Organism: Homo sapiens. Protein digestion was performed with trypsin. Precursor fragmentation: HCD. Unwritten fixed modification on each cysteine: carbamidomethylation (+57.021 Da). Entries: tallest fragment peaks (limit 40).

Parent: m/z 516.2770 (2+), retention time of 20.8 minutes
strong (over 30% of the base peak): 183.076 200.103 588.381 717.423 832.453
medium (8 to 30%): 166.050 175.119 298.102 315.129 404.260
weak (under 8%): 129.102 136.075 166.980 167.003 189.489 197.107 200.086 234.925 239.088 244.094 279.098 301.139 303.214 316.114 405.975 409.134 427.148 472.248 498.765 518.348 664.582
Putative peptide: AQDEALTKR, firm
Monoisotopic mass: 1030.5407 Da
Mass error: -1.2 ppm
Intensity explained: 86%
Protein: Cingulin-like protein 1 (CGNL1, Q0VF96)
Species: Homo sapiens
Interpreted peaks: [(175.119, "y1"), (183.076, "b2-NH3"), (200.103, "b2"), (244.094, "QD internal"), (298.102, "b3-NH3"), (303.214, "y2"), (315.129, "b3"), (316.114, "DEA internal"), (404.260, "y3"), (427.148, "b4-NH3"), (472.248, "y8-NH3^2+"), (588.381, "y5"), (717.423, "y6"), (832.453, "y7")]